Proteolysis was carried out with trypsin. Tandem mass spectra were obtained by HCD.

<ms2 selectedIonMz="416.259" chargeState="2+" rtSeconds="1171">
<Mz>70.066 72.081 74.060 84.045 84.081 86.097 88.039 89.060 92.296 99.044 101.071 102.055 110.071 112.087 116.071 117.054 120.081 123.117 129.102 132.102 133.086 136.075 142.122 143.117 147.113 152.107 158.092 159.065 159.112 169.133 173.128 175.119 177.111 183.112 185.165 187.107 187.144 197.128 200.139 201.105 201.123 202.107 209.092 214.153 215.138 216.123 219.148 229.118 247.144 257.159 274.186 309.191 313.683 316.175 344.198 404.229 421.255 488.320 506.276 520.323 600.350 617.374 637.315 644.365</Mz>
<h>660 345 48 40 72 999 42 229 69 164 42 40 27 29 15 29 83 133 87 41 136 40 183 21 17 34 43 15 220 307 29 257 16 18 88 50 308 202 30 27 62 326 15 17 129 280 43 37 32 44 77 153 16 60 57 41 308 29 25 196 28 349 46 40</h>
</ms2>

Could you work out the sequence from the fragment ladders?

The precursor, m/z 416.259 with charge state 2+, has neutral mass 830.503 Da.

Beginning at water plus a proton (19.018), read the y ions from the C-terminus:
y1 175.119: +156.101 = R
y2 274.186: +99.067 = V
y3 421.255: +147.069 = F
y4 520.323: +99.068 = V
y5 617.374: +97.051 = P
Last y ion to whole peptide (MH+): 214.14 = a gap that may be L/I + T (this step gives no order)

Partial sequence: [214.14]PVFVR.

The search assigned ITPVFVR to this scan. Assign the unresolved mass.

IT weighs 214.132, for the gap of 214.14.
Total: 830.501 Da calculated, 830.503 Da from the precursor.

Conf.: firm
Labelled peaks:
| m/z | ion |
|---|---|
| 70.07 | P immonium |
| 72.08 | V immonium |
| 74.06 | T immonium |
| 86.10 | L/I immonium |
| 112.09 | R-NH3 immonium |
| 120.08 | F immonium |
| 158.09 | y1-NH3 |
| 175.12 | y1 |
| 187.14 | a2 |
| 197.13 | b2-H2O |
| 215.14 | b2 |
| 219.15 | internal-VF-CO |
| 247.14 | internal-VF |
| 257.16 | y2-NH3 |
| 274.19 | y2 |
| 309.19 | y5²⁺ |
| 344.20 | internal-PVF |
| 404.23 | y3-NH3 |
| 421.26 | y3 |
| 520.32 | y4 |
| 600.35 | y5-NH3 |
| 617.37 | y5 |